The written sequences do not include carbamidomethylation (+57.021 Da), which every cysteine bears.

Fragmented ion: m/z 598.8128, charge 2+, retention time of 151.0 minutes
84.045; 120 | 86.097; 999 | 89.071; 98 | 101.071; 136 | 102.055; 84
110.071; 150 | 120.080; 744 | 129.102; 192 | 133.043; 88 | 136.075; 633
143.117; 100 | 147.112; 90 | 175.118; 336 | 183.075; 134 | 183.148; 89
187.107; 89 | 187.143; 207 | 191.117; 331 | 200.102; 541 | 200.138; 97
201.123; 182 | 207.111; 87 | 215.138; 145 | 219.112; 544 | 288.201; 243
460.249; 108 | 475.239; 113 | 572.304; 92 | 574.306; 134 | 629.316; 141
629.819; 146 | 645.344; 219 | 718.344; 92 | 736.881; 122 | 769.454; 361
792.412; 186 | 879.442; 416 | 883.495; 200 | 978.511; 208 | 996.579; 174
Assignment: FSVAFAVYHR
Certainty: 0.99
Modifications: none
Monoisotopic mass: 1195.6138 Da
Precursor error: -2.3 ppm
Explained intensity: 28%
Precursor neutral mass: 1195.611 Da
Stretches of unproven order: F1-A4, Y8-H9
Annotated peaks: 175.12 is y1; 475.24 is y3; 574.31 is y4; 645.34 is y5; 792.41 is y6; 207.11 is a2; 110.07 is immonium H; 120.08 is immonium F; 136.08 is immonium Y

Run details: Digestion: trypsin. Tandem mass spectra were obtained on Q Exactive by means of HCD fragmentation.